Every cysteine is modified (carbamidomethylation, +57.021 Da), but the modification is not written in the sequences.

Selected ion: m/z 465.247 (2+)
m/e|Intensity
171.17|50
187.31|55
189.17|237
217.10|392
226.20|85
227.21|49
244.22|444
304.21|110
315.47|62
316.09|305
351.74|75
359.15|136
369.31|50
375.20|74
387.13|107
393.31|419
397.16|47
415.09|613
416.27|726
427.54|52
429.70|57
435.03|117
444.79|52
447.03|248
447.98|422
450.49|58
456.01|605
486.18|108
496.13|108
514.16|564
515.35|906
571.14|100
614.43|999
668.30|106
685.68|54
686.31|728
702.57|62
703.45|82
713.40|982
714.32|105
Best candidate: TDVVVGDPK (prob. 0.99)
Theoretical neutral mass: 928.4866 Da
Bond coverage: 6 of 8
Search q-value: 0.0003
Protein match: Ethylene-responsive protein (Os02g0760500, B9F338)
Protein positions: 103-111
Taxon: Oryza sativa
Residues whose order the peaks leave open: T1-D2, P8-K9
Labelled peaks:
244.22 → y2
359.15 → y3
416.27 → y4
515.35 → y5
614.43 → y6
713.40 → y7
217.10 → b2
316.09 → b3
514.16 → b5
571.14 → b6
686.31 → b7
226.20 → y2-H2O
397.16 → b4-H2O
496.13 → b5-H2O
668.30 → b7-H2O
189.17 → a2
387.13 → a4
486.18 → a5
415.09 → b4 or y8 2+
456.01 → precursor-H2O 2+
714.32 → y7 iso1

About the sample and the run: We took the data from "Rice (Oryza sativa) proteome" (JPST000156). Sample origin: Oryza sativa. Recorded for this sample: material: undifferentiated cultured cells; extract: tryptic digest; fraction: IEF fraction 1. The sample was digested using trypsin. Source instrument: LTQ Orbitrap. Fragment m/z values are accurate only to about 0.5.